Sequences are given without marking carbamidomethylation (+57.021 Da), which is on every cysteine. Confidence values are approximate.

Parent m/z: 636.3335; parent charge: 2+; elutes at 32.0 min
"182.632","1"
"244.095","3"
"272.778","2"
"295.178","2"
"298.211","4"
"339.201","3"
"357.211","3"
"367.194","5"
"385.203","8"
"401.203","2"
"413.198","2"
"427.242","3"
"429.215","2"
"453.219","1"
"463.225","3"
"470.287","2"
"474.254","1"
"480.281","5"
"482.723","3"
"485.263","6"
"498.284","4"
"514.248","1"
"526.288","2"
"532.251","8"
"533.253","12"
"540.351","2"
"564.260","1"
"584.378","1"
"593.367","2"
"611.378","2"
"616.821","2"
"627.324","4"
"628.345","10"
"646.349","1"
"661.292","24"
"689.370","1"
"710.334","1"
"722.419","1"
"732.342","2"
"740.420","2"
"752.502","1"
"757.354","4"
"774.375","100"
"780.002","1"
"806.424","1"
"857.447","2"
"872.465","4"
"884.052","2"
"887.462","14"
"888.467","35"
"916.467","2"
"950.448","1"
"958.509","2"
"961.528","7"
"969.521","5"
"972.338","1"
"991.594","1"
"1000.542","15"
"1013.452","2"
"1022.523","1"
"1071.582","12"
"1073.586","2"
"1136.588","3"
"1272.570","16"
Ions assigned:
532.251 → y4
661.292 → y5
774.375 → y6
887.462 → y7
1000.542 → y8
1071.582 → y9
385.203 → b4
498.284 → b5
611.378 → b6
740.420 → b7
514.248 → y4-H2O
757.354 → y6-NH3
367.194 → b4-H2O
480.281 → b5-H2O
593.367 → b6-H2O
357.211 → a4
627.324 → precursor-H2O²⁺
298.211 → int. ALI
Sequence: EAALILEMPER
Match confidence: almost certain, 99%
Modified residues: none | Precursor error: -5.2 ppm | Matched intensity: 57% | Protein match: Mitochondrial import inner membrane translocase subunit TIM14 (PDIGIT_LOCUS6186, A0A9W4UC09) | Position in protein: 51-61 | Taxon: Periconia digitata | Observed mass: 1270.652 Da | Residues the ladder does not order: E1-A2, M8-R11

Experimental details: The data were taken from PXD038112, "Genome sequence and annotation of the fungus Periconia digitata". The sample was sourced from Periconia digitata. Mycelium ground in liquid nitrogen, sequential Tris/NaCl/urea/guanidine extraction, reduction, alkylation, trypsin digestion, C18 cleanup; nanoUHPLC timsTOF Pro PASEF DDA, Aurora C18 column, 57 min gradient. Enzymatic digestion was performed using trypsin. The instrument in this experiment was timsTOF Pro.